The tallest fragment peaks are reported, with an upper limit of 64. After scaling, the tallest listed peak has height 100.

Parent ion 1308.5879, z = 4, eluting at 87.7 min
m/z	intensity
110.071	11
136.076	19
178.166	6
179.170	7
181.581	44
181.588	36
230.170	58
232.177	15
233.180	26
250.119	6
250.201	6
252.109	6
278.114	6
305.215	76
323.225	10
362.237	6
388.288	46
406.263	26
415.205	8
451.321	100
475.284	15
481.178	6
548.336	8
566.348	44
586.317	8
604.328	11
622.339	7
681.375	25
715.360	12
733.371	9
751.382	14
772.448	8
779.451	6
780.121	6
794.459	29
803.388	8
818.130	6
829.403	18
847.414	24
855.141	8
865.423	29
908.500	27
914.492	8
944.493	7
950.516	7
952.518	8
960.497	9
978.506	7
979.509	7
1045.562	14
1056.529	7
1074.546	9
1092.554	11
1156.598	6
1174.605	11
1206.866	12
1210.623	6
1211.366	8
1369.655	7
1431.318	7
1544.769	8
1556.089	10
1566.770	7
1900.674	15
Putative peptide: [TMTpro]-TSEENINYNS[Phospho]NNS[Phospho]NENS[Phospho]VQDK[TMTpro]K[TMTpro]S[Phospho]VEEHNIDDK[TMTpro]
Estimated confidence: more likely than not
Observed mass: 5230.322 Da
Annotation: y1 (451.321), y2 (566.348), y3 (681.375), y4 (794.459), y5 (908.500), y6 (1045.562), y7 (1174.605), b1 (406.263), b3 (622.339), b4 (751.382), b5 (865.423), b6 (978.506), b7 (1092.554), b9 (1369.655), y2-H2O (548.336), y7-H2O (1156.598), y11-H3PO4(2+) (952.518), b2-H2O (475.284), b3-H2O (604.328), b4-H2O (733.371), b5-H2O (847.414), b6-H2O (960.497), b7-H2O (1074.546), a6 (950.516), NY-CO internal (250.119), HN internal (252.109), NY internal (278.114), imm. H (110.071), imm. Y (136.076), whole tag (305.215), b6+i (979.509)

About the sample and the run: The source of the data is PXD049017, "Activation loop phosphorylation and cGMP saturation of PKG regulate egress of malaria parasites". The sample under study is from Plasmodium falciparum 3D7. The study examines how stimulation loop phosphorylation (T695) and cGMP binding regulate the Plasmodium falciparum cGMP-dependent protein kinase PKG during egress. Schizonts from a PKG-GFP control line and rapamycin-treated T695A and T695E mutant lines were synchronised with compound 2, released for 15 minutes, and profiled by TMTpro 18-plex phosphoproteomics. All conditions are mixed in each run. enzyme=trypsin. MS/MS on Orbitrap Eclipse, fragmentation by HCD.